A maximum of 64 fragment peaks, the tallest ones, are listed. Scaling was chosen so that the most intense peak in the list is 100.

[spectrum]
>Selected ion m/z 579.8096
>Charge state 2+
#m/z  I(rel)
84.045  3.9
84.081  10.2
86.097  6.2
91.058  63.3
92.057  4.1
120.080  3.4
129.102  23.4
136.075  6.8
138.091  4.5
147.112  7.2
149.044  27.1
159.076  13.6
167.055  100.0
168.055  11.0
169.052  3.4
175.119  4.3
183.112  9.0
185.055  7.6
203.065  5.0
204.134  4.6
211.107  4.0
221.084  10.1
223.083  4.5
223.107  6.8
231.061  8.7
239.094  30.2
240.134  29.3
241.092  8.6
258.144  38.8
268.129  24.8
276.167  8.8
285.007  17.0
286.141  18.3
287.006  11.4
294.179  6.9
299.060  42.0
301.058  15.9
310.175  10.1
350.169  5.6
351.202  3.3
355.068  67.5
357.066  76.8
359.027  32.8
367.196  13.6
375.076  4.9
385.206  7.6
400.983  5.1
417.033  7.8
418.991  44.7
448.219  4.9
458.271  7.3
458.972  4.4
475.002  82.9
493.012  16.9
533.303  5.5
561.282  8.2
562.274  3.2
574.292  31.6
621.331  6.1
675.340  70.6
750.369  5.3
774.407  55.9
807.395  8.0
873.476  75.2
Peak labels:
y1: 175.119
y6: 574.292
y7: 675.340
y8: 774.407
y9: 873.476
b2: 286.141
b3: 385.206
b2-H2O: 268.129
b3-H2O: 367.196
a1: 159.076
a2: 258.144
Best hit: E(cam)VVVTGSSAPR 60%
Neutral mass: 1157.605 Da

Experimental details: The sample was obtained from Flavobacterium johnsoniae. Recorded for this sample: strain: CJ1827 (streptomycin-resistant derivative of ATCC 17061); material: cell lysate; medium: Casitone Yeast Extract (CYE); extract: anti-GFP co-immunoprecipitation after DSSO cross-linking. The digest was prepared with trypsin. Data acquired on Q Exactive Plus. Where isotope peaks gave a fragment's charge, it was converted to its singly charged m/z.